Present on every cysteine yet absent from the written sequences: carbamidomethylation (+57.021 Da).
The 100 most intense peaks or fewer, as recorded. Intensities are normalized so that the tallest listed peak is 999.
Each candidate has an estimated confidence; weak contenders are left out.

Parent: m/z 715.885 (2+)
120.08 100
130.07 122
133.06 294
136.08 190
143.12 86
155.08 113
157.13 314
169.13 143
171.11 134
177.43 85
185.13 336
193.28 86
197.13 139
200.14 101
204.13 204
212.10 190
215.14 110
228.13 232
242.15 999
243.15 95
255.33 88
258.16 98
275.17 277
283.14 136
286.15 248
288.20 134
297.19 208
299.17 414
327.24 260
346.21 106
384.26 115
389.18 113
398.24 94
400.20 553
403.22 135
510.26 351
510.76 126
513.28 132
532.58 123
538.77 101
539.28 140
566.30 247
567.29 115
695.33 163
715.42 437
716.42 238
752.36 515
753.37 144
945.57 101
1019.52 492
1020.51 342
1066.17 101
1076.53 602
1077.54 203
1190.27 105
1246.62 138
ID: IAGLGPGIGEGYAAGK
Confidence: almost certain, 99%
Lower-ranked matches: none close
PTMs: none
Elemental formula: C64H103N17O20
Peptide ends: one end was not made by the enzyme
Peak assignments: 136.08 immonium Y, 143.12 int. GL-CO, 155.08 int. GP, 157.13 a2, 171.11 int. GL, 185.13 b2, 204.13 y2, 212.10 int. GPG, 228.13 int. GLG, 242.15 b3, 243.15 b3 M+1, 275.17 y3, 299.17 int. AGLG, 346.21 y4, 510.26 y11^2, 510.76 y11^2 M+1, 538.77 y12^2, 566.30 y6, 752.36 y8, 753.37 y8 M+1, 1019.52 y11, 1020.51 y11 M+1, 1076.53 y12, 1077.54 y12 M+1

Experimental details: Enzymatic digestion was performed using trypsin. The mass spectrometer used was Q Exactive HF, with HCD as the fragmentation method.